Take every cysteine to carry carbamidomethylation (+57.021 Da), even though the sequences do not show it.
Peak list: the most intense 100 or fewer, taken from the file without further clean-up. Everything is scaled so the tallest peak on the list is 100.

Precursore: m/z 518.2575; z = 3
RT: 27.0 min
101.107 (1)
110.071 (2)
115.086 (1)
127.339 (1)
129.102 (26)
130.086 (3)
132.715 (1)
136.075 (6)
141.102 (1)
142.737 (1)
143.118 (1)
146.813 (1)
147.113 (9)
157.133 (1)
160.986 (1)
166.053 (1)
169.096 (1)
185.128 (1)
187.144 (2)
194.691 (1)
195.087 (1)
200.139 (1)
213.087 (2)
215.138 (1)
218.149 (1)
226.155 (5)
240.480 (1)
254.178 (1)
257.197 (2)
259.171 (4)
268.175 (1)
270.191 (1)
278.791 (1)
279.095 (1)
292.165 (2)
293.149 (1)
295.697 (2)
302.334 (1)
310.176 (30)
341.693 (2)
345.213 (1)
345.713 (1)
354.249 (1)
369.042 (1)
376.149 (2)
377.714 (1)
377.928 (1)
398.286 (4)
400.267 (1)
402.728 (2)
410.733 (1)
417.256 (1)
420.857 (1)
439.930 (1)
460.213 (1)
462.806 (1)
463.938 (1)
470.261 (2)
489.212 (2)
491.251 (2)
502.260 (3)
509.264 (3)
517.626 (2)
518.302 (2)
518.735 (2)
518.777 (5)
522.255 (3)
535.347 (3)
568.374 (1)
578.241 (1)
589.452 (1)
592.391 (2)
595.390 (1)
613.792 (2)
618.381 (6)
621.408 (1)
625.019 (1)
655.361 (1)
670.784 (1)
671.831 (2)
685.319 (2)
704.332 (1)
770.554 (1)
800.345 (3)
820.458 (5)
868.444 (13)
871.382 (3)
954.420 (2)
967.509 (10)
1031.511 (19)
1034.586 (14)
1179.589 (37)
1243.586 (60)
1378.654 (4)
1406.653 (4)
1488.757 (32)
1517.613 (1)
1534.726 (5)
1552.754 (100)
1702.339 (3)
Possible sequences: {"RLKHM[+15.9949]ADYPDYK": "99%"}
Modified residues: oxidation on M5
Mass error: +0.2 ppm
Explained intensity: 71%
Cleavages seen: 9 of 11
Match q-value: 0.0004
Neutral mass: 1551.751 Da
Residues the ladder does not order: R1-L2, P9-D10
Ions assigned: 1552.754 = precursor, 1243.586 = b10, 1179.589 = b10-CH4SO, 310.176 = y2, 129.102 = y1-H2O, 1031.511 = b8, 868.444 = b7, 967.509 = b8-CH4SO, 147.113 = y1, 136.075 = imm(Y), 618.381 = b5-CH4SO, 1406.653 = b11, 398.286 = b3, 1378.654 = y11-H2O, 259.171 = b4-H2O^2+, 535.347 = b4, 522.255 = y4, 130.086 = y1-NH3, 871.382 = y7, 800.345 = y6, 954.420 = y8-CH4SO, 685.319 = y5, 110.071 = imm(H), 341.693 = b5^2+, 292.165 = y2-H2O, 376.149 = DYP internal, 268.175 = b4^2+, 578.241 = y9^2+, 293.149 = y2-NH3, 270.191 = b2, 101.107 = imm(K)

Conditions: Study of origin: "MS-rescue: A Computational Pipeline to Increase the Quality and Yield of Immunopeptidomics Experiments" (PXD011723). The origin of the sample is Homo sapiens. Peptides analyzed as is, no protease digest. Mass spectrometer used: Orbitrap Fusion Lumos.